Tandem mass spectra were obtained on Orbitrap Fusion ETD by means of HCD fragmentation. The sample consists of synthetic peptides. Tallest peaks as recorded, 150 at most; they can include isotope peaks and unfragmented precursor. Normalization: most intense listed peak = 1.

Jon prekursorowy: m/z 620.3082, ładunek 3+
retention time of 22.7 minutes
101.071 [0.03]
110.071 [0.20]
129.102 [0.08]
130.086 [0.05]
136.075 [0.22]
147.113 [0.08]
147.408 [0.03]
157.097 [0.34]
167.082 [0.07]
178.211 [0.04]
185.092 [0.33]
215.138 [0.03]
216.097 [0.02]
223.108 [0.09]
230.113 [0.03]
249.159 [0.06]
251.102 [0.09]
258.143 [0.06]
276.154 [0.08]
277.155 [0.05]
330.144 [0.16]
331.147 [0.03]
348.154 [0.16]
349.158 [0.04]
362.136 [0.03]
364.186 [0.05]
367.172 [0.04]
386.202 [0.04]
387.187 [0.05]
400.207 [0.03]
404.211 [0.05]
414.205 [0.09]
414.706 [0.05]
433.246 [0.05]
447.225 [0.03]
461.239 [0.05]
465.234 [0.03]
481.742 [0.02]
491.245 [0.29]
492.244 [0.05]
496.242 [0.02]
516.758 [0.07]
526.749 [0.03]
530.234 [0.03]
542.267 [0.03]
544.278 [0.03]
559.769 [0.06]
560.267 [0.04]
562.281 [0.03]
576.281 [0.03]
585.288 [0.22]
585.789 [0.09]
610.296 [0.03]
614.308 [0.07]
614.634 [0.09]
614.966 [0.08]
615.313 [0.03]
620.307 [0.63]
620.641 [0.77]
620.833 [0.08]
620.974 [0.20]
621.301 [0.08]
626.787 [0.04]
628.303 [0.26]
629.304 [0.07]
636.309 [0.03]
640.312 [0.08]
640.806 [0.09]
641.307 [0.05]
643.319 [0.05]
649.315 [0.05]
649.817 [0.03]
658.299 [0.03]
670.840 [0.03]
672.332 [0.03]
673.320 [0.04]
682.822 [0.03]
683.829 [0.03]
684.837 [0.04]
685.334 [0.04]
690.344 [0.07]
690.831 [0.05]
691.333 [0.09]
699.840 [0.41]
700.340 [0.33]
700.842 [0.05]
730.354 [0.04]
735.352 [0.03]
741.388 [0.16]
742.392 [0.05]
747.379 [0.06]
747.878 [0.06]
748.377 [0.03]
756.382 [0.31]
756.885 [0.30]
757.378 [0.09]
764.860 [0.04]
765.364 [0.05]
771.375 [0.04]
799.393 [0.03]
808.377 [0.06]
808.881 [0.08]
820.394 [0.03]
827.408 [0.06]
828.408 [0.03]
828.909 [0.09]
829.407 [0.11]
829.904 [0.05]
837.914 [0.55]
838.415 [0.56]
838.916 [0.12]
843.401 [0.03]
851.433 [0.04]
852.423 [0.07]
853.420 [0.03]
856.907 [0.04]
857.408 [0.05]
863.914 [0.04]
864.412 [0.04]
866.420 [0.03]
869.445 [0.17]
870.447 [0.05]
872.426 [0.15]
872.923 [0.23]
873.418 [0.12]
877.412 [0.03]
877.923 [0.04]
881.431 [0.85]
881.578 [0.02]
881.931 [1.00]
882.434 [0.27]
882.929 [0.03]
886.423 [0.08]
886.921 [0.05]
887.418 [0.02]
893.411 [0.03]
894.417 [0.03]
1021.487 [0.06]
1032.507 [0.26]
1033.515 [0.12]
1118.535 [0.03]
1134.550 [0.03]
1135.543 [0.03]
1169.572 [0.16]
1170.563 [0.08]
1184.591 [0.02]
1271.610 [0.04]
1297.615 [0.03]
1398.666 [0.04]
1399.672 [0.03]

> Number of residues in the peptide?
The peptide has 15 residues.

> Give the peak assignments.
Q immonium = 101.071, H immonium = 110.071, y1-H2O = 129.102, y1-NH3 = 130.086, Y immonium = 136.075, y1 = 147.113, a2 = 157.097, b2-H2O = 167.082, b2 = 185.092, internal LT = 215.138, internal SQ = 216.097, internal SY-CO = 223.108, internal TQ = 230.113, internal YL-CO = 249.159, internal SY = 251.102, y2-H2O = 258.143, y2 = 276.154, internal YL = 277.155, b3-H2O = 330.144, b3-H2O iso1 = 331.147, b3 = 348.154, internal TQH-H2O = 349.158, internal SYL = 364.186, internal TQH = 367.172, y3-H2O = 386.202, y3-NH3 = 387.187, y3 = 404.211, b7 2+ = 414.205, b7 2+ iso1 = 414.706, a4 = 433.246, b4 = 461.239, internal SYLT = 465.234, y4 = 491.245, y4 iso1 = 492.244, y8 2+ = 516.758, internal TQHY = 530.234, internal HYQL = 542.267, b5-H2O = 544.278, b9 2+ = 559.769, b9 2+ iso1 = 560.267, b5 = 562.281, y9-H2O 2+ = 576.281, y9 2+ = 585.288, y9 2+ iso1 = 585.789, y5-H2O = 610.296, p-H2O 3+ = 614.308, p-NH3 3+ = 614.634, p-NH3 3+ iso1 = 614.966, p 3+ = 620.307, p 3+ iso1 = 620.641, p 3+ iso2 = 620.974, p 3+ iso3 = 621.301, y5 = 628.303, y5 iso1 = 629.304, y10-H2O 2+ = 640.312, y10-NH3 2+ = 640.806, y10-NH3 2+ iso1 = 641.307, y10 2+ = 649.315, y10 2+ iso1 = 649.817, b6-H2O = 672.332, b6-NH3 = 673.320, b11 2+ = 684.837, b11 2+ iso1 = 685.334, b6 = 690.344, y11-H2O 2+ = 690.831, y11-NH3 2+ = 691.333, y11 2+ = 699.840, y11 2+ iso1 = 700.340, y11 2+ iso2 = 700.842, y6 = 741.388, y6 iso1 = 742.392, y12-H2O 2+ = 747.379, y12-H2O 2+ iso1 = 747.878, y12-H2O 2+ iso2 = 748.377, y12 2+ = 756.382, y12 2+ iso1 = 756.885, y12 2+ iso2 = 757.378, b7 = 827.408, b7 iso1 = 828.408, y13-H2O 2+ = 828.909, y13-NH3 2+ = 829.407, y13-NH3 2+ iso1 = 829.904, y13 2+ = 837.914, y13 2+ iso1 = 838.415, y13 2+ iso2 = 838.916, y7-H2O = 851.433, y7-NH3 = 852.423, y7-NH3 iso1 = 853.420, b14 2+ = 856.907, b14 2+ iso1 = 857.408, y7 = 869.445, y7 iso1 = 870.447, y14-H2O 2+ = 872.426, y14-NH3 2+ = 872.923, y14-NH3 2+ iso1 = 873.418, y14 2+ = 881.431, y14 2+ iso1 = 881.931, y14 2+ iso2 = 882.434, y14 2+ iso3 = 882.929, y8 = 1032.507, y8 iso1 = 1033.515, b9 = 1118.535, y9 = 1169.572, y9 iso1 = 1170.563, y10 = 1297.615, y11 = 1398.666, y11 iso1 = 1399.672

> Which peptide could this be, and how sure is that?
PSYLTQHYQLHSQEK
Certainty: confident

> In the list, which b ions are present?
b2, b3, b4, b5, b6, b7, b9, b11 and b14.